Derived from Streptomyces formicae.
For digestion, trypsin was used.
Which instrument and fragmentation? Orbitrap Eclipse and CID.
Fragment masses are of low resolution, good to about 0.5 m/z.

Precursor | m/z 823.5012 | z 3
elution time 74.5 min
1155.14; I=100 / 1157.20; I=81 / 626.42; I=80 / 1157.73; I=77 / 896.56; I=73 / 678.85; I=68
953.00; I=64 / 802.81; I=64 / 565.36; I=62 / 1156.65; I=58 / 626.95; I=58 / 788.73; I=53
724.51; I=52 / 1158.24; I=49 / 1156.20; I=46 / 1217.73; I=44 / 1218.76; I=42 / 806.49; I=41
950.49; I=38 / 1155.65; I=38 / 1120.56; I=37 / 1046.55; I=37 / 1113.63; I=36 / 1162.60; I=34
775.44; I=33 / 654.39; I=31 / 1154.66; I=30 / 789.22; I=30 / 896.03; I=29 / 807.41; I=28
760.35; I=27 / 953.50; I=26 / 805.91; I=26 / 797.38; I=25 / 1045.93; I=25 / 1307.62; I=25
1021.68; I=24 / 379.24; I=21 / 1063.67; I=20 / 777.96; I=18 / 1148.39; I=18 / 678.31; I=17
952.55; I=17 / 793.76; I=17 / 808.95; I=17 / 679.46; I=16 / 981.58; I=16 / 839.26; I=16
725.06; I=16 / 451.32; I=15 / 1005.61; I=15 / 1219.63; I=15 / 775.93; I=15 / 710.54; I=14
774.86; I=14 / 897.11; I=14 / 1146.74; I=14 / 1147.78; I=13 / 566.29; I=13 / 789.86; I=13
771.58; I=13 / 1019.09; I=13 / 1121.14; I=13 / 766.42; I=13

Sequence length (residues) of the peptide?
The peptide has 15 residues.

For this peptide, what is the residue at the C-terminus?
Lysine [K].

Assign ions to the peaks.
451.32,y1
565.36,y3
566.29,y3 13C
626.42,b6^2 or y12^3
678.31,y4
724.51,b8^2
775.44,b9^2
896.03,b11^2
953.00,b12^2
981.58,b13^2
1021.68,y7
1120.56,y8
1217.73,y9
1218.76,y9 13C

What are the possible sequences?
[TMTpro]-ASENIK[TMTpro]PVTLELGGK[TMTpro]
Chance of being right: 99%
Competing matches: -

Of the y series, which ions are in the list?
y1, y3, y4, y7, y8 and y9.